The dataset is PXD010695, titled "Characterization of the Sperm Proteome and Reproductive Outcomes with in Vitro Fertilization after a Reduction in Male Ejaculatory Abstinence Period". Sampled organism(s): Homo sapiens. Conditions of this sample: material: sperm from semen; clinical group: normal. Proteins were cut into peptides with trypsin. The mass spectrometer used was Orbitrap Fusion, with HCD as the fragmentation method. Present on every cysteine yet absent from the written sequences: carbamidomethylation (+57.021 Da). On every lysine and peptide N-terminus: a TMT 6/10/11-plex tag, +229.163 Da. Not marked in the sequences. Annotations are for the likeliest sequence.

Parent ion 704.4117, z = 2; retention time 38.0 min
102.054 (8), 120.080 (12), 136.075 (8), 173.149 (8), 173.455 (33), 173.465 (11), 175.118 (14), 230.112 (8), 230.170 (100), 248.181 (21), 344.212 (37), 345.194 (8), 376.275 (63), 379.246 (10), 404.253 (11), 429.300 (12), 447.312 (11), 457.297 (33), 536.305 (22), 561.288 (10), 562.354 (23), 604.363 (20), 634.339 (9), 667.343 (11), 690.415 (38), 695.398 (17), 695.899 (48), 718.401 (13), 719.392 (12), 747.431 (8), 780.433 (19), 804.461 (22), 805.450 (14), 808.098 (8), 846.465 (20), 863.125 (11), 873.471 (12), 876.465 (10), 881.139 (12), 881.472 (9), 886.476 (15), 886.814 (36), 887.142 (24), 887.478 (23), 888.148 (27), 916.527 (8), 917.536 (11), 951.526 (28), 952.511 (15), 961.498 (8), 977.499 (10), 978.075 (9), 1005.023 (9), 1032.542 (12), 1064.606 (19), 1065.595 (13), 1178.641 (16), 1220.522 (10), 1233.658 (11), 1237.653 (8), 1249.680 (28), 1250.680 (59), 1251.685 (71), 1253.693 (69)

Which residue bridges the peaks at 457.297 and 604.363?
The residue mass of phenylalanine (F) is 147.068, which matches the gap of 147.066.

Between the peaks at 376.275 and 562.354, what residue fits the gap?
Difference 186.079, in line with tryptophan (W) (residue mass 186.079).

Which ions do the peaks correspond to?
y1 +K = 376.275, y2 +W = 562.354, y3 +Q = 690.415, y4 +N = 804.461, y5 +F = 951.526, y6 +L = 1064.606, b1 +N = 344.212, b2 +L = 457.297, b3 +F = 604.363, b4 +N = 718.401, b5 +Q = 846.465, b6 +W = 1032.542, a2 = 429.300, parent-H2O(2+) = 695.398, parent-NH3(2+) = 695.899, F immonium = 120.080, cleaved tag = 230.170

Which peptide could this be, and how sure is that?
NLFNQWK
Confidence: 99%

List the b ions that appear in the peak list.
b1, b2, b3, b4, b5 and b6.